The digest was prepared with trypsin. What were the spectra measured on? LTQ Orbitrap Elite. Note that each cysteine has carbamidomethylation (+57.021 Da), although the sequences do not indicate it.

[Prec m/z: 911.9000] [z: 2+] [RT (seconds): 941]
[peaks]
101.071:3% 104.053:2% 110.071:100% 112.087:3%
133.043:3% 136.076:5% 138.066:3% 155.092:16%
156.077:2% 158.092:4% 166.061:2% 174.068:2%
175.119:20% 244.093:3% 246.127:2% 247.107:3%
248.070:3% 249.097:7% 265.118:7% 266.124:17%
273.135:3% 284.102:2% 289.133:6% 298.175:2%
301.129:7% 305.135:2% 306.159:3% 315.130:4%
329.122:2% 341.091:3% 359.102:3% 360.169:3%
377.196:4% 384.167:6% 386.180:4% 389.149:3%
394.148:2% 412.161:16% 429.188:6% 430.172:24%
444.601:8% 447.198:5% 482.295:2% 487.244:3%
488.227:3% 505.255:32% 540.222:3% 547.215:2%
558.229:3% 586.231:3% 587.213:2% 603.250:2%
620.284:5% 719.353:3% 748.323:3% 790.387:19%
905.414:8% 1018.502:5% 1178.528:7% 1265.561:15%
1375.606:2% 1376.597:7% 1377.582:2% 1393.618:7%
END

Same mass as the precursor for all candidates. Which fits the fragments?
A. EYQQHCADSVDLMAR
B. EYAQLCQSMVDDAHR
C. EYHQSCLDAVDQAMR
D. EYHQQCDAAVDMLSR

Pick C, EYHQSCLDAVDQAMR.

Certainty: 99%
Marked peaks:
101.071,imm Q
104.053,imm M
110.071,imm H
112.087,imm R-NH3
133.043,imm C(cam)
136.076,imm Y
158.092,y1-NH3
175.119,y1
244.093,internal-DQ
248.070,internal-SC
265.118,a2
266.124,internal-HQ
273.135,internal-YH-CO
289.133,y2-NH3
301.129,internal-YH
306.159,y2
315.130,internal-DQA
360.169,y3-NH3
377.196,y3
389.149,internal-CLD
412.161,b3-H2O
429.188,internal-YHQ
430.172,b3
487.244,y4-H2O
488.227,y4-NH3
505.255,y4
540.222,b4-H2O
558.229,b4
603.250,y5-NH3
620.284,y5
719.353,y6
790.387,y7
905.414,y8
1018.502,y9
1178.528,y10
1265.561,y11
1375.606,y12-H2O
1376.597,y12-NH3
1393.618,y12